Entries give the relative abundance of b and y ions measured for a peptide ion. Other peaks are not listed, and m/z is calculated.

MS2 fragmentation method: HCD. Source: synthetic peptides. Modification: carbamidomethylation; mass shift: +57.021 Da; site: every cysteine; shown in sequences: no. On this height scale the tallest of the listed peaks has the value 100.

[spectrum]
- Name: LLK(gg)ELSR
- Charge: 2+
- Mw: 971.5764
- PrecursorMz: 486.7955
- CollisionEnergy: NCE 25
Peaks
859.500, int 15.0 y6; 798.472, int 7.0 b6;
746.416, int 100.0 y5; 711.440, int 13.0 b5;
598.356, int 10.0 b4; 504.278, int 39.0 y4;
469.313, int 19.0 b3; 430.253, int 57.0 y6²⁺;
375.235, int 32.0 y3; 373.711, int 41.0 y5²⁺;
356.224, int 27.0 b5²⁺; 262.151, int 38.0 y2;
227.175, int 24.0 b2; 175.119, int 13.0 y1

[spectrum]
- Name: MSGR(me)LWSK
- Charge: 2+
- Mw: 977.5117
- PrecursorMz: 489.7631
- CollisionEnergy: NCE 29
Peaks
847.478, int 100.0 y7; 832.413, int 60.0 b7;
760.446, int 32.0 y6; 745.381, int 46.0 b6;
559.302, int 18.0 b5; 533.308, int 3.0 y4;
424.243, int 47.0 y7²⁺; 420.224, int 7.0 y3;
416.710, int 5.0 b7²⁺; 380.727, int 6.0 y6²⁺;
234.145, int 59.0 y2; 219.080, int 4.0 b2;
147.113, int 50.0 y1

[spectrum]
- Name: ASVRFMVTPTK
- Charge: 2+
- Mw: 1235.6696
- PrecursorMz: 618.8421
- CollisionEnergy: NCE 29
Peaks
1090.571, int 25.0 b10; 892.471, int 100.0 b8;
823.438, int 2.0 y7; 791.423, int 35.0 b7;
692.355, int 9.0 b6; 545.329, int 2.0 y5;
495.265, int 3.0 b9²⁺; 446.739, int 3.0 b8²⁺;
446.261, int 20.0 y4; 345.213, int 92.0 y3;
258.145, int 8.0 b3; 248.160, int 12.0 y2;
159.076, int 2.0 b2; 147.113, int 35.0 y1

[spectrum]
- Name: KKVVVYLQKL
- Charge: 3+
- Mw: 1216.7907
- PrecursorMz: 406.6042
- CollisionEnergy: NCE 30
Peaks
763.471, int 11.0 y6; 717.466, int 17.0 b6;
664.403, int 76.0 y5; 554.402, int 39.0 b5;
501.340, int 73.0 y4; 455.334, int 62.0 b4;
388.255, int 48.0 y3; 356.266, int 24.0 b3;
332.705, int 15.0 y5²⁺; 277.705, int 8.0 b5²⁺;
260.197, int 100.0 y2; 257.197, int 17.0 b2;
251.173, int 10.0 y4²⁺; 228.171, int 7.0 b4²⁺;
132.102, int 11.0 y1; 129.102, int 97.0 b2²⁺

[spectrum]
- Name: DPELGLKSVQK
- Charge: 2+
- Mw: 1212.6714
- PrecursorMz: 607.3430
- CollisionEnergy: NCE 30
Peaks
1001.599, int 11.0 y9; 872.556, int 38.0 y8;
759.472, int 100.0 y7; 702.451, int 9.0 y6;
625.319, int 5.0 b6; 589.367, int 13.0 y5;
549.830, int 68.0 y10²⁺; 512.235, int 8.0 b5;
501.303, int 4.0 y9²⁺; 455.214, int 10.0 b4;
436.782, int 3.0 y8²⁺; 342.130, int 47.0 b3;
213.087, int 12.0 b2; 147.113, int 11.0 y1

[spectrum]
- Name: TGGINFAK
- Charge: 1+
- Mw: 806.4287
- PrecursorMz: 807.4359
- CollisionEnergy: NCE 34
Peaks
706.388, int 17.0 y7; 661.330, int 10.0 b7;
649.367, int 16.0 y6; 592.345, int 10.0 y5;
590.293, int 43.0 b6; 479.261, int 100.0 y4;
443.225, int 33.0 b5; 365.218, int 68.0 y3;
329.182, int 27.0 b4; 218.150, int 37.0 y2;
216.098, int 66.0 b3; 159.076, int 8.0 b2;
147.113, int 32.0 y1

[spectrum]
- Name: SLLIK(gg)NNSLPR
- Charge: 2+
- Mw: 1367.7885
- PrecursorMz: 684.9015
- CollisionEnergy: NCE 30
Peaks
1168.680, int 30.0 y9; 1097.631, int 10.0 b9;
1055.596, int 44.0 y8; 942.512, int 100.0 y7;
700.374, int 55.0 y6; 586.331, int 13.0 y5;
584.844, int 34.0 y9²⁺; 528.301, int 40.0 y8²⁺;
472.288, int 17.0 y4; 471.759, int 21.0 y7²⁺;
427.292, int 7.0 b4; 385.256, int 7.0 y3;
314.207, int 60.0 b3; 272.172, int 49.0 y2;
201.123, int 42.0 b2; 175.119, int 10.0 y1